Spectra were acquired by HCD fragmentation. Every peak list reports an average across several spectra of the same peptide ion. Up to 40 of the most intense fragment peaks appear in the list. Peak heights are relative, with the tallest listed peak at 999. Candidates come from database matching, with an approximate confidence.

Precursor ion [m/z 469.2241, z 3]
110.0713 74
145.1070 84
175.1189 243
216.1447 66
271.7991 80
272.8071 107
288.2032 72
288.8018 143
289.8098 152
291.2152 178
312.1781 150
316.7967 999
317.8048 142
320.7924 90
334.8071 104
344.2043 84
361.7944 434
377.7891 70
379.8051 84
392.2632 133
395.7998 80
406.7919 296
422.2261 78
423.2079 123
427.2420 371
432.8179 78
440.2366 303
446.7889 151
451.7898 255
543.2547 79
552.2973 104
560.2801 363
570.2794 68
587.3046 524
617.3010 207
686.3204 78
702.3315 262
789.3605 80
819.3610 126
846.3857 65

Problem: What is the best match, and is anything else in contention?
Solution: [iTRAQ4plex]-AAGTDGSDFQHR, probability 99%

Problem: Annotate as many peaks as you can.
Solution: {"110.07": "imm(H)", "145.11": "tag ion", "175.12": "y1", "216.14": "b1", "312.18": "y2", "344.20": "b3", "422.23": "y3-H2O", "423.21": "y3-NH3", "427.24": "b4-H2O", "440.24": "y3", "560.28": "b5", "570.28": "y4-NH3", "587.30": "y4", "617.30": "b6", "686.32": "b7-H2O", "702.33": "y5", "789.36": "y6", "819.36": "b8", "846.39": "y7"}